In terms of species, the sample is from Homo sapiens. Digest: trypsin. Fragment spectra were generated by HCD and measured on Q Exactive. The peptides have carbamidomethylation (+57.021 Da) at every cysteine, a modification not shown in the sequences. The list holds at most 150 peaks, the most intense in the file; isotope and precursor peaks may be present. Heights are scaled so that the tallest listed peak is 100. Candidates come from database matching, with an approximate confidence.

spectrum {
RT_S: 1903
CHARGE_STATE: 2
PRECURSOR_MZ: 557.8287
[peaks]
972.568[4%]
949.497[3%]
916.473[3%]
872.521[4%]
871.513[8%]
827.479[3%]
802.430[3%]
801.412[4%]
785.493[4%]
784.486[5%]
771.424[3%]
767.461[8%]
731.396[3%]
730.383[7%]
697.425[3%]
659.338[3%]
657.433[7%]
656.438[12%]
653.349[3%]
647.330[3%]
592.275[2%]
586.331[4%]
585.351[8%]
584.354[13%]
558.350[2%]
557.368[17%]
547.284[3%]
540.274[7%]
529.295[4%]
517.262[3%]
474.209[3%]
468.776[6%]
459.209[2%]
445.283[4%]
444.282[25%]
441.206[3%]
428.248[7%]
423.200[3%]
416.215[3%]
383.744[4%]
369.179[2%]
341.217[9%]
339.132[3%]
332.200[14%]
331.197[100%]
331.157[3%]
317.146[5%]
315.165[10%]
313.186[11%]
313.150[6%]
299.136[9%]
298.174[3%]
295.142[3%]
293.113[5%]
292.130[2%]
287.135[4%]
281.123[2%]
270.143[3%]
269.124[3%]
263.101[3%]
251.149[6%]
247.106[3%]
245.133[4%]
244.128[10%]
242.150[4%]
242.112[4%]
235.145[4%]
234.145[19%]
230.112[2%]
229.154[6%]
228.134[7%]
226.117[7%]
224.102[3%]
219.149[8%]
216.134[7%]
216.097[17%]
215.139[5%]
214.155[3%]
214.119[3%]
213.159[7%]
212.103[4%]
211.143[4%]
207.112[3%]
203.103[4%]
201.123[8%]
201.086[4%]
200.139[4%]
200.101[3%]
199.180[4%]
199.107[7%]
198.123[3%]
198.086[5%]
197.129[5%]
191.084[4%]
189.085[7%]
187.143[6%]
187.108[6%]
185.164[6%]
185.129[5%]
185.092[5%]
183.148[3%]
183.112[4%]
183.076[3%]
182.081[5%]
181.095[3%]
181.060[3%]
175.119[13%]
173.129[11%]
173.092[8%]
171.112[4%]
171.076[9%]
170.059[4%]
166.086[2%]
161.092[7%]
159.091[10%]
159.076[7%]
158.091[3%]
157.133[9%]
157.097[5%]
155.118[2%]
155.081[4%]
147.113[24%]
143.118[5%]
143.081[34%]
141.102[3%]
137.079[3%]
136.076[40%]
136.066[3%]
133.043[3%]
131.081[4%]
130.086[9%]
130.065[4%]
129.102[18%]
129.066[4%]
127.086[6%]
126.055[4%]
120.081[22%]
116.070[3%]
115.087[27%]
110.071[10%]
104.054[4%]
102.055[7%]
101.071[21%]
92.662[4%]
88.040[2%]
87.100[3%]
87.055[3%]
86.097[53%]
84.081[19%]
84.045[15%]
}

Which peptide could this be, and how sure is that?
AATSQVLLPSK
Estimated confidence: 99%

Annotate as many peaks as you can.
84.05,Imm-Q-NH3
84.08,Imm-K-NH3
86.10,Imm-L/I
87.10,Imm-L/I iso1
101.07,Imm-Q
115.09,a2+
129.10,y1-H2O+
130.09,y1-NH3+
143.08,b2+
147.11,y1+
155.08,int AT-H2O
157.10,int PS-CO
161.09,int TS-CO
171.08,int TS-H2O
173.09,int AT
183.15,int LP-CO
185.09,int PS
185.16,int VL-CO
189.09,int TS
198.09,int SQ-H2O
200.14,int QV-CO
211.14,int LP
213.16,int VL
216.10,int SQ
216.13,a3+
226.12,b3-H2O+
228.13,int QV
234.15,y2+
235.15,y2+ iso1
244.13,b3+
245.13,b3+ iso1
298.17,int LPS
299.14,int TSQ-H2O
313.15,b4-H2O+
313.19,y3-H2O+
315.17,int SQV
317.15,int TSQ
331.16,b4+
331.20,y3+
332.20,y3+ iso1
341.22,int QVL
383.74,y7-H2O++
416.22,int TSQV
428.25,int SQVL
441.21,b5-H2O+
444.28,y4+
445.28,y4+ iso1
540.27,b6-H2O+
656.44,y6+
767.46,y7-NH3+
784.49,y7+
785.49,y7+ iso1
871.51,y8+
872.52,y8+ iso1
972.57,y9+

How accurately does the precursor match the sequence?
Theory gives m/z 557.8270; the error is then +3.1 ppm.

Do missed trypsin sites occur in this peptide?
No missed cleavages.

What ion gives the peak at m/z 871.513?
Ion: y8+. m/z: 871.513. Corresponds to the last 8 residues (SQVLLPSK), charge 1+.

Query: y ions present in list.
y1, y2, y3, y4, y6, y7, y8 and y9.